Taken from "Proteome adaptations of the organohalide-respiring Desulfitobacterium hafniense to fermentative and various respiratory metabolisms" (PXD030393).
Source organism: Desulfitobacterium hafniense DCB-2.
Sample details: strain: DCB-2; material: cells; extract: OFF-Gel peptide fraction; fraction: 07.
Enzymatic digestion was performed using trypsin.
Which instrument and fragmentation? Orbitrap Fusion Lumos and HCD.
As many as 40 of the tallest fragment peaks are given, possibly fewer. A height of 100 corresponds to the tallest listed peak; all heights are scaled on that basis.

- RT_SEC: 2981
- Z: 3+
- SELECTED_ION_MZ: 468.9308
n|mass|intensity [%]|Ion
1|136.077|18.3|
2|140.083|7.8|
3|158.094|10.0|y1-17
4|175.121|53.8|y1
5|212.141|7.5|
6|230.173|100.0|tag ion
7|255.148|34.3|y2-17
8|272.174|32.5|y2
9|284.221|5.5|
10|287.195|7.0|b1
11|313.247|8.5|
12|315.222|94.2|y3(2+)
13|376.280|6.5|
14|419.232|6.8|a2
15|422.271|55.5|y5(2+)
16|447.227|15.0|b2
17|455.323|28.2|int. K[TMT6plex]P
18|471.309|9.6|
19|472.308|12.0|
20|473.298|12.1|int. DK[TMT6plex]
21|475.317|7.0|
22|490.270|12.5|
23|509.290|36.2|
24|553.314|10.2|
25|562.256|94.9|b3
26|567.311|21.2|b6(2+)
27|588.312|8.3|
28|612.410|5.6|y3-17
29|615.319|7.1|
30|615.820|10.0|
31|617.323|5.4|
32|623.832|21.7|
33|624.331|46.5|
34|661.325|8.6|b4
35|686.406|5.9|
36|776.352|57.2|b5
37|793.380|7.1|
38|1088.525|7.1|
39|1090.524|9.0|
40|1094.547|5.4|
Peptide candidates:
1) [TMT6plex]-GC[Carbamidomethyl]DVDK[TMT6plex]PR: 99%
Modifications: a TMT 6/10/11-plex tag on the N-terminus, carbamidomethylation on C2 and a TMT 6/10/11-plex tag on K6
Formula: C53[13C]8H103N15[15N]2O18S
Calculated monoisotopic mass: 1403.7597 Da
Precursor error: +7.7 ppm
Matched intensity: 70%
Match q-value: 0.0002
Protein: Glutamine--fructose-6-phosphate aminotransferase [isomerizing] (glmS, B8FX13)
Protein positions: 591-598
Measured neutral mass: 1403.771 Da
Residues the ladder does not order: none